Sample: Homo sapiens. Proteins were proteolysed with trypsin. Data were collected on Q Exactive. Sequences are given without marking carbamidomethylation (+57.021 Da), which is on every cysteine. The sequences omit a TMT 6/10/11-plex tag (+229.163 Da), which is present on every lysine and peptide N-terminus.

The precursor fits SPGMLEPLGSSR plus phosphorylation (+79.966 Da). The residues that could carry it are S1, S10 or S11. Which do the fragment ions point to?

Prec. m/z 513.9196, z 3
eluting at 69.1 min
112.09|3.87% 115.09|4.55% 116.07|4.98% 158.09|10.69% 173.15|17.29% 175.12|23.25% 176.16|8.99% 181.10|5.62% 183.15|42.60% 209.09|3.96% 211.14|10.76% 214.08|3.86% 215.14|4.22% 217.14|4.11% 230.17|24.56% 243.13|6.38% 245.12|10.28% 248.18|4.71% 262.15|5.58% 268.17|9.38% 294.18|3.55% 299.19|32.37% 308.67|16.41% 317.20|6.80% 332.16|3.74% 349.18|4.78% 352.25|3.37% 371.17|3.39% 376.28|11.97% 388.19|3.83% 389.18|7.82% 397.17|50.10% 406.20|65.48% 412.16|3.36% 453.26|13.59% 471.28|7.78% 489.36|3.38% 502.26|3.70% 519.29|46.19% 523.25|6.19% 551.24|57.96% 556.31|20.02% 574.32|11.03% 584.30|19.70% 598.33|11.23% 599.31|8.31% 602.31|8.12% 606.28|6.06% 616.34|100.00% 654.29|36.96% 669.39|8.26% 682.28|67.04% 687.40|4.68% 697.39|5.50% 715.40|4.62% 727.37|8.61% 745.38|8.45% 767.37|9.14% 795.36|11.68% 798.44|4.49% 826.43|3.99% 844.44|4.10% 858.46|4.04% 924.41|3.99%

The modified residue is S1: S[Phospho]PGMLEPLGSSR. Supporting ion data: y4 at 406.20, y6 at 616.34 and b4 at 682.28. Fit: S1, not S10. The observation of y4 at 406.20, y6 at 616.34 and b4 at 682.28 is consistent with S1 and inconsistent with S11.

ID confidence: high
What each peak is: imm. R-NH3 at 112.09 | y1-NH3 at 158.09 | y1 at 175.12 | PL-CO internal at 183.15 | PL internal at 211.14 | LE-CO internal at 215.14 | whole tag at 230.17 | LE internal at 243.13 | y2-NH3 at 245.12 | y2 at 262.15 | PLG internal at 268.17 | y6^2+ at 308.67 | y3-NH3 at 332.16 | y3 at 349.18 | y4-H2O at 388.19 | y4-NH3 at 389.18 | b1 at 397.17 | y4 at 406.20 | b3-H3PO4 at 453.26 | y5-NH3 at 502.26 | y5 at 519.29 | a3 at 523.25 | b3 at 551.24 | b4-H3PO4 at 584.30 | y6-H2O at 598.33 | y6-NH3 at 599.31 | y6 at 616.34 | a4 at 654.29 | b4 at 682.28 | b5-H3PO4 at 697.39 | y7-H2O at 727.37 | y7 at 745.38 | a5 at 767.37 | b5 at 795.36 | b6-H3PO4 at 826.43 | y8 at 858.46 | b6 at 924.41